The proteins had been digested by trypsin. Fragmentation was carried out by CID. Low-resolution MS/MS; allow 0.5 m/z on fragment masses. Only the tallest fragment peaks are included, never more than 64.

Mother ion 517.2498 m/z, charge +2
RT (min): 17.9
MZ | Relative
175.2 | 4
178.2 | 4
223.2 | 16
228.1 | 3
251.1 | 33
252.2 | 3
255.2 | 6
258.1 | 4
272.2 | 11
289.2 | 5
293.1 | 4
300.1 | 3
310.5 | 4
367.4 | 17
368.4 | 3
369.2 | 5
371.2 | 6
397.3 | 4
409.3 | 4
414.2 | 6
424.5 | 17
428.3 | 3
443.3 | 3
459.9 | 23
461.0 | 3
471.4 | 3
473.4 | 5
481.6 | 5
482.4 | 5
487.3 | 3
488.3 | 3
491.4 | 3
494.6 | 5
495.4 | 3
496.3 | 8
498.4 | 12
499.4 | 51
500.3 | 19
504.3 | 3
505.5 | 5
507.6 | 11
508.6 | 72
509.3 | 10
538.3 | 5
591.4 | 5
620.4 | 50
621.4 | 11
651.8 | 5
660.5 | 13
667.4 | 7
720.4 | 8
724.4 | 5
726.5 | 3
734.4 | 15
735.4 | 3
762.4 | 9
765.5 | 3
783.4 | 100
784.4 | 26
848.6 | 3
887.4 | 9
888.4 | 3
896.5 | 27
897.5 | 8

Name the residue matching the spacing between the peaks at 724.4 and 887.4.
It works out to 163.0, which fits tyrosine (Y) (residue mass 163.1).

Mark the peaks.
783.4 → y7
508.6 → parent-H2O^2
251.1 → b2
896.5 → y8
784.4 → y7+i
367.4 → y3
223.2 → a2
887.4 → b8
496.3 → y4
897.5 → y8+i
667.4 → b6
538.3 → b5
724.4 → b7
409.3 → b4
726.5 → y6
888.4 → b8+i
368.4 → y3+i

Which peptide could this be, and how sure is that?
* HLGTEEGYK, near certain, 99%

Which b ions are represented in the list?
b2, b4, b5, b6, b7 and b8.